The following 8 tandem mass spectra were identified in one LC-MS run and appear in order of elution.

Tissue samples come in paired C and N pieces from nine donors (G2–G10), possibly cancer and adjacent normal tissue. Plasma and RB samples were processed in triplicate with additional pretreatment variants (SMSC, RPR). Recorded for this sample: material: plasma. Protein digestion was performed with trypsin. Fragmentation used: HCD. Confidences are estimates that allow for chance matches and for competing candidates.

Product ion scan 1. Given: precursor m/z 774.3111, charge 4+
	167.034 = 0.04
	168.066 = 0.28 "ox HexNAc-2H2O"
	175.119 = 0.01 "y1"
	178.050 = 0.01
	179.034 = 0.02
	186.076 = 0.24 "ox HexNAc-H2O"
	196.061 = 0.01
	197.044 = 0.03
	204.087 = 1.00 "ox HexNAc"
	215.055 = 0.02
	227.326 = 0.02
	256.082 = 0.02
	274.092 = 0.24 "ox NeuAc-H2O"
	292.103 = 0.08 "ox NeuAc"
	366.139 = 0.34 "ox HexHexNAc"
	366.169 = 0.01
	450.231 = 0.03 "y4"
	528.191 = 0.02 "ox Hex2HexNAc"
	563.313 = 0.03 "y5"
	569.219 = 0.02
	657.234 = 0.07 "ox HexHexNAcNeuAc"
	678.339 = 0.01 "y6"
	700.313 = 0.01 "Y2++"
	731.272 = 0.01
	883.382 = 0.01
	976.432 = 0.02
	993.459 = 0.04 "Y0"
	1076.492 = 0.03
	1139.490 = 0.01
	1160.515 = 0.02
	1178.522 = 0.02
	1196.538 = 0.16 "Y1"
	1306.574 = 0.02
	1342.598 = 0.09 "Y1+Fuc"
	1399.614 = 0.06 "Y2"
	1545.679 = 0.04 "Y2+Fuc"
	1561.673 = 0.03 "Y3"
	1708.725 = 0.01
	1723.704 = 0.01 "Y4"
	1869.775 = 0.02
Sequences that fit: {"N(+2100.76)NSDISSTR": 0.90}
PTMs: an N-glycan of composition HexNAc5Hex4Fuc1NeuAc1 on N1; Theoretical neutral mass: 3093.2138 Da; Share of listed intensity explained: 88%

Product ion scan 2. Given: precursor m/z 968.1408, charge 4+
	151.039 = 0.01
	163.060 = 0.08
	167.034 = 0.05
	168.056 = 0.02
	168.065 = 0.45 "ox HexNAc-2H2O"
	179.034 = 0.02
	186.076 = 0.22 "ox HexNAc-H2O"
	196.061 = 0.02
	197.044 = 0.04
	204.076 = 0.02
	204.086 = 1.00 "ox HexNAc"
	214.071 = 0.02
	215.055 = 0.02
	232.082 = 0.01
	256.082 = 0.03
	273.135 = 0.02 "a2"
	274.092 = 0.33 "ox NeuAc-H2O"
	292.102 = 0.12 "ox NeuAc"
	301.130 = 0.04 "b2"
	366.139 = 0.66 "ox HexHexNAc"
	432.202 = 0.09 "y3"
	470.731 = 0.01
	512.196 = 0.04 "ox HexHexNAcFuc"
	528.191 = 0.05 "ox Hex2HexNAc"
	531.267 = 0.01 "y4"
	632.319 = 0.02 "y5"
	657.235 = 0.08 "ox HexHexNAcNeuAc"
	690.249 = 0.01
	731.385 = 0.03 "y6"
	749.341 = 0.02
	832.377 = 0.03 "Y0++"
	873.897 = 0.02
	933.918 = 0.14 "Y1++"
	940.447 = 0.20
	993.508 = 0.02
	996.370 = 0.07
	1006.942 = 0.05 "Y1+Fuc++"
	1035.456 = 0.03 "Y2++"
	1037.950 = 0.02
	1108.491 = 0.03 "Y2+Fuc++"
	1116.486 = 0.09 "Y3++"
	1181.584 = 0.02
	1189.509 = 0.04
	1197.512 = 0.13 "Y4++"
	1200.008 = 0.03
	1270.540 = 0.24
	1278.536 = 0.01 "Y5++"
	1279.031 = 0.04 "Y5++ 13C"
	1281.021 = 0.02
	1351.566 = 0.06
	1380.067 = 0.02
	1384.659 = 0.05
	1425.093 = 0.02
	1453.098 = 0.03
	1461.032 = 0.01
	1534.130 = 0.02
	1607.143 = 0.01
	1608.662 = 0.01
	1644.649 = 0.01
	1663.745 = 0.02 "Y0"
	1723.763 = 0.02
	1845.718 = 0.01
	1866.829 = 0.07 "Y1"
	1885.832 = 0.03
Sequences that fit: {"HYTNSSQDVTVPC(+57.02)R carrying about 2206 Da of N-glycan of unsettled composition": 0.90}

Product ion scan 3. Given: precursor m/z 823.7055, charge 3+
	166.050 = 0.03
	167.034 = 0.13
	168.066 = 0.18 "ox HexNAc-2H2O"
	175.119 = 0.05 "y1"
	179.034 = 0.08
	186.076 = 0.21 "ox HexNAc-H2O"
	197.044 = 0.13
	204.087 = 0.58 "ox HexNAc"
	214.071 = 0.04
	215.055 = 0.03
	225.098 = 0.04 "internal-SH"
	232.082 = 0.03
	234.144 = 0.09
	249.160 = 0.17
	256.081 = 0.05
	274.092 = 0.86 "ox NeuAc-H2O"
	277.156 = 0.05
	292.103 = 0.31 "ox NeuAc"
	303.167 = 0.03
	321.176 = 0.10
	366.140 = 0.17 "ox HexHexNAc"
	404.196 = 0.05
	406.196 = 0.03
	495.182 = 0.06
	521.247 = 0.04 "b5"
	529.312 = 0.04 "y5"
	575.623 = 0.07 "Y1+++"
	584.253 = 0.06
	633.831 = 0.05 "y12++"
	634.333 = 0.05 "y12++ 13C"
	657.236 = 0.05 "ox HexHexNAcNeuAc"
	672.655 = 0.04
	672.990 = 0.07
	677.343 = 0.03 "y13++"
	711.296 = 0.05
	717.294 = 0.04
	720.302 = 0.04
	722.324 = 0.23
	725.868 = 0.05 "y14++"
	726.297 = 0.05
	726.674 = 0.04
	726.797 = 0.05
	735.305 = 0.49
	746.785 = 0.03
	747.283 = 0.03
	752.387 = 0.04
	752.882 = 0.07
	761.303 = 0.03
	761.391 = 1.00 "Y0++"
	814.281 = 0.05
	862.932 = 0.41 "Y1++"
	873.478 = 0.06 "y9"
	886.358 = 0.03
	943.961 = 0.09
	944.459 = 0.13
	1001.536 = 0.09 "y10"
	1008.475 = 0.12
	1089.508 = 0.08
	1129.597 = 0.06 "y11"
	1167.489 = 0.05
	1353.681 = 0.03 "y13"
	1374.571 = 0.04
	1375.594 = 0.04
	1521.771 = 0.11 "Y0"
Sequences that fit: {"APSHQQATTAGSPLR with O-linked sugar of composition HexNAc1Hex1NeuAc2 (+947.323 Da) (unlocalised)": 0.90}

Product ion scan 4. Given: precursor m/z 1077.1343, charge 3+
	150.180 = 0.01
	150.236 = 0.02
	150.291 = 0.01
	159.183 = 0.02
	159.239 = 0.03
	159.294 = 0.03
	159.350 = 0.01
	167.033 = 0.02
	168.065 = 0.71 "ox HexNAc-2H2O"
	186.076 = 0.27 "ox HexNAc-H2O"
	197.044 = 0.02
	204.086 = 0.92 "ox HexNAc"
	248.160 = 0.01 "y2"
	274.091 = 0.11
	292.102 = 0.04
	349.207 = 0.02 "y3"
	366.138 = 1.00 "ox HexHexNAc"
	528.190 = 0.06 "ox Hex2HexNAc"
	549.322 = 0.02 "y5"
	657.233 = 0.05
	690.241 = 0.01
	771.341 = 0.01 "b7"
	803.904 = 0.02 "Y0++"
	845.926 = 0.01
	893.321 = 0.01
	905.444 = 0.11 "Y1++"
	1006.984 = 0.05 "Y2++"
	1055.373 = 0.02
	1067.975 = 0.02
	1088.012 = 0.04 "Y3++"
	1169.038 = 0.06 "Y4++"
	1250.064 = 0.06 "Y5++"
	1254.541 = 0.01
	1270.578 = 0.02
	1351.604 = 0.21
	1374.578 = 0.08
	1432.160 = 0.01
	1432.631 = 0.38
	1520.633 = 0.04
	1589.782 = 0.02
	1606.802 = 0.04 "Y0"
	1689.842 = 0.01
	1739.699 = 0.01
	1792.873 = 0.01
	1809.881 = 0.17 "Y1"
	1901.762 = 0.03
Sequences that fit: {"FVEGSHNSTVSLTTK plus an N-glycan near 1623 Da; its composition is open": 0.90}

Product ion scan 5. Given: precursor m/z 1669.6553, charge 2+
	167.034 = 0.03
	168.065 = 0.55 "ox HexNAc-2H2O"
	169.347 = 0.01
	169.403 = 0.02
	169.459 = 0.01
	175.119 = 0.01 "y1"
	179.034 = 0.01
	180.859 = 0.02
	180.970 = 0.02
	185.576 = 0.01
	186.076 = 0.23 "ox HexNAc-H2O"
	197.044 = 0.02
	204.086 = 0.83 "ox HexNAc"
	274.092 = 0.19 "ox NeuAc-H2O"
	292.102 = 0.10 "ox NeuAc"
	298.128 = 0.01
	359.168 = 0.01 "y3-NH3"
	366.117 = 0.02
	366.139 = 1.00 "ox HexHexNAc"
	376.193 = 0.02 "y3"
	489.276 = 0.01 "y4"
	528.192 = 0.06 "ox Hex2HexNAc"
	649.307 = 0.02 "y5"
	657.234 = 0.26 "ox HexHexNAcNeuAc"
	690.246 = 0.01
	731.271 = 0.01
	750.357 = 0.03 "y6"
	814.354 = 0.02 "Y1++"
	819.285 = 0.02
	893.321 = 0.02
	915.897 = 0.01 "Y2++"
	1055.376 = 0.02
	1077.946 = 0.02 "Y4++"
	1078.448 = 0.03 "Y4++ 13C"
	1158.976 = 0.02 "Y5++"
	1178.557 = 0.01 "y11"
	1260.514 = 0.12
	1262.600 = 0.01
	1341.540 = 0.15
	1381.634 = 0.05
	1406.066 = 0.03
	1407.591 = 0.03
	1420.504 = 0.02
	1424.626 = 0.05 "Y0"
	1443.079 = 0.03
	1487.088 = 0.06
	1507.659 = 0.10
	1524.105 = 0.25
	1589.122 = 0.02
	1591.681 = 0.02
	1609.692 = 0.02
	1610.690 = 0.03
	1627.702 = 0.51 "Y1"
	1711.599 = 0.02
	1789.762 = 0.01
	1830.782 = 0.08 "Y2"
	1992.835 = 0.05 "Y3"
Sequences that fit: {"MDGASN(+1913.68)VTC(+57.02)INSR": 0.90}
PTMs: an N-glycan of composition HexNAc4Hex5NeuAc1 on N6 and carbamidomethylation on C9; Theoretical neutral mass: 3337.2954 Da; Share of listed intensity explained: 77%

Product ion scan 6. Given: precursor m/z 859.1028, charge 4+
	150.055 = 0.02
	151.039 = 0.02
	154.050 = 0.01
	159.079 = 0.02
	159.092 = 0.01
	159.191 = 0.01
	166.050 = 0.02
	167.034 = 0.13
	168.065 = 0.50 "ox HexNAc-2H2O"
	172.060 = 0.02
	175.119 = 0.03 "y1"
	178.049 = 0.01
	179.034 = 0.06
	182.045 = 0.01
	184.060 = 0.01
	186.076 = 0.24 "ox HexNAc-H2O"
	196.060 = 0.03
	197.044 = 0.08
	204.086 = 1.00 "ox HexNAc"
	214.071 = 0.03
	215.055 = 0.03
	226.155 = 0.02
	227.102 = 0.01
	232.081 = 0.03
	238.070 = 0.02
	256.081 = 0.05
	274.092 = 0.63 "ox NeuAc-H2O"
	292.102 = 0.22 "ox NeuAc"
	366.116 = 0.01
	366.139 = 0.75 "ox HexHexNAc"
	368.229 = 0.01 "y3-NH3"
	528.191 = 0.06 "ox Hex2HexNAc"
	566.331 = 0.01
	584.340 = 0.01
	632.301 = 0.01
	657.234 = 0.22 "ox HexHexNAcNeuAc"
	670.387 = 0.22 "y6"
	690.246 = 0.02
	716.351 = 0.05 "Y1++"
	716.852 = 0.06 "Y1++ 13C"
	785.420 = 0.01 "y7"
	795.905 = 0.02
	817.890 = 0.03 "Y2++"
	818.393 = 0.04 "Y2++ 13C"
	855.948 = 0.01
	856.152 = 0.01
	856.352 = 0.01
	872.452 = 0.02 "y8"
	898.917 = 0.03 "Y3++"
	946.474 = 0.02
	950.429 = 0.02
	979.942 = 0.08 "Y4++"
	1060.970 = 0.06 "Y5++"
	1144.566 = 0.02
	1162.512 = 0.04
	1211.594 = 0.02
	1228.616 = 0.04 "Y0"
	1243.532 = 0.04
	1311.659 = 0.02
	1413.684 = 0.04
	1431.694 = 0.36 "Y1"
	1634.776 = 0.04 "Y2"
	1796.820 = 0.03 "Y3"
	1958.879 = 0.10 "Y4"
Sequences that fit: {"EN(+2204.77)ISDPTSPLR": 0.90}
PTMs: an N-glycan of composition HexNAc4Hex5NeuAc2 on N2; Theoretical neutral mass: 3432.3820 Da; Share of listed intensity explained: 83%

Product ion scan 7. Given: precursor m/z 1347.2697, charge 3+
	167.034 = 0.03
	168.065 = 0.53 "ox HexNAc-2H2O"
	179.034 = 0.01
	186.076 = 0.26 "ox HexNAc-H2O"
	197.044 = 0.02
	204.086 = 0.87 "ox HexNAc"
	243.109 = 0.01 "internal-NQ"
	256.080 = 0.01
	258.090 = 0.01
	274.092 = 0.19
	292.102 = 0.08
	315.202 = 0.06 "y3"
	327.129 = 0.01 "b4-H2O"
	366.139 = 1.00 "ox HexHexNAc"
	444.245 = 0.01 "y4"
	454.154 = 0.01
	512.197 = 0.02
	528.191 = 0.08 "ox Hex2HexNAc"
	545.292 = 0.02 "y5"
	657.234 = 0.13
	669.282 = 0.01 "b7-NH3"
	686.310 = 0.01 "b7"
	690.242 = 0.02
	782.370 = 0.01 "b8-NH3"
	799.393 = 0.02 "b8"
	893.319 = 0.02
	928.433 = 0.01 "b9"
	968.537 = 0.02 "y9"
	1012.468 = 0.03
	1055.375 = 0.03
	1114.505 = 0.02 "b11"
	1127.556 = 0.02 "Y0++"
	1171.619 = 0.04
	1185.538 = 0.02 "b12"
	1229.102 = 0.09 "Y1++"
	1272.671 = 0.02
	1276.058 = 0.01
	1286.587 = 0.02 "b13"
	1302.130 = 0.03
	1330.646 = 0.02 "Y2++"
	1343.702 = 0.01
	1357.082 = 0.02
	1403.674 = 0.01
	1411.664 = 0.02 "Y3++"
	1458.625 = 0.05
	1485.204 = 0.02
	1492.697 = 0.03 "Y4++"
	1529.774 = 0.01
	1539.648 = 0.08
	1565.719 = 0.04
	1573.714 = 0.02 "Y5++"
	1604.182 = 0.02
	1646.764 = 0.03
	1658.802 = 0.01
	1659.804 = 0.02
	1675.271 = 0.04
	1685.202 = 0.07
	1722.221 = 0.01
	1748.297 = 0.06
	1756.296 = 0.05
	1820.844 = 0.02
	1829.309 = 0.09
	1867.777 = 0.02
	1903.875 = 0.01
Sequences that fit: {"ADGTVNQIEGEATPVNLTEPAK with an N-glycan of about 1785 Da, composition not settled, taking the precursor as the M+1 isotope peak": 0.90}

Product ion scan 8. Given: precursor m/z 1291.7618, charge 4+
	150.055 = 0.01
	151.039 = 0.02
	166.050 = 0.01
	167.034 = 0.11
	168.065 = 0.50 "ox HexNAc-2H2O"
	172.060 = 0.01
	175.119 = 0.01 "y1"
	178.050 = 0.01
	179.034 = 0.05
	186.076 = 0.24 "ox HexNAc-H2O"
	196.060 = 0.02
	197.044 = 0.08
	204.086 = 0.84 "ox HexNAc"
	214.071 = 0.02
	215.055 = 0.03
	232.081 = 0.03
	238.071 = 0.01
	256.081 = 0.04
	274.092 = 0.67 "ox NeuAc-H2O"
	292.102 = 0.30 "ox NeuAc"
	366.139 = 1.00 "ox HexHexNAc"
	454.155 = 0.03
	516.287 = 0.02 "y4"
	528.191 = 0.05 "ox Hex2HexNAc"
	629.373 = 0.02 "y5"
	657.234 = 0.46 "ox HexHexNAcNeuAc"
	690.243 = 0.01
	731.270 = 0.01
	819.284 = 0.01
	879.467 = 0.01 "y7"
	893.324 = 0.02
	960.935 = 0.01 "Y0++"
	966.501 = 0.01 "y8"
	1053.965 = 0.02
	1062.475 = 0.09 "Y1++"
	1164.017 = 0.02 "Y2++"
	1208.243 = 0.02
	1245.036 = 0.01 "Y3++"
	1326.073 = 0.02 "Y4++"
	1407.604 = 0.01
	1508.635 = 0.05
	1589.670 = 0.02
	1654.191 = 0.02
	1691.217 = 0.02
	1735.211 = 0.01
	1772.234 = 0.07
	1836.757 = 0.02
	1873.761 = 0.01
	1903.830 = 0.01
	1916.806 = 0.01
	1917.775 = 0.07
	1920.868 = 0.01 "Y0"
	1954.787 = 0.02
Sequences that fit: {"QNQC(+57.02)FYNSSYLNVQR, glycosylated (about 3243 Da of glycan, composition uncertain)": 0.90}